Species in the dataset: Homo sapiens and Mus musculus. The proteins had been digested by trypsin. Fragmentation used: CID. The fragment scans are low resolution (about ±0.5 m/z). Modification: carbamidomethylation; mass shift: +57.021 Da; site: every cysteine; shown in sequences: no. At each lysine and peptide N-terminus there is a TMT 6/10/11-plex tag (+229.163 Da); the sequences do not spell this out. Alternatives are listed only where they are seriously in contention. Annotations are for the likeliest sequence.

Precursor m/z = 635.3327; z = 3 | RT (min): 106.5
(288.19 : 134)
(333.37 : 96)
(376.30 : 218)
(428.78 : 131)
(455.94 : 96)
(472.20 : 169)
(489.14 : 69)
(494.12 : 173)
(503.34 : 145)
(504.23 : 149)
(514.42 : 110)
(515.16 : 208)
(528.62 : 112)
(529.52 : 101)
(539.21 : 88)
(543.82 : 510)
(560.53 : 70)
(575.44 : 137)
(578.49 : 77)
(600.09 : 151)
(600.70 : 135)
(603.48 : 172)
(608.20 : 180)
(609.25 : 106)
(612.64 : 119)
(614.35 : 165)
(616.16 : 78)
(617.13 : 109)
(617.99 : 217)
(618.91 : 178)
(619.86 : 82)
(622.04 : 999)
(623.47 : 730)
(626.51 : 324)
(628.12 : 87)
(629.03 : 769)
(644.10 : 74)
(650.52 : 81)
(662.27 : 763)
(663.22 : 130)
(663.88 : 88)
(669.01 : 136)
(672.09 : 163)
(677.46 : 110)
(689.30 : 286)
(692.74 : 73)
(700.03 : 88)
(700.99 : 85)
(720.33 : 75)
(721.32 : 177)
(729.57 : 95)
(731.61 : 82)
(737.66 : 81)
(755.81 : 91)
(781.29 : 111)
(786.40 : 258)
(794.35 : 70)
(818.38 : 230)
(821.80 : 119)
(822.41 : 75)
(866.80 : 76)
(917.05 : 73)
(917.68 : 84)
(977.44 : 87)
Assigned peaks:
503.34: y5
515.16: b3
543.82: b8++
608.20: b9++
622.04: y12++
662.27: b4
663.22: b4 isotope
689.30: y7
781.29: y15++
786.40: b13++
818.38: y8
821.80: b14++
ID: LATM(ox)PPMVEGEGLASR, probability 98%
Elemental formula: C78[13C]4H139N20[15N]O26S2; Precursor mass error: +0.9 ppm; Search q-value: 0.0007; Order not fixed by the main ion series: A2-T3, P5-V8, G10-E11, G12-L13, S15-R16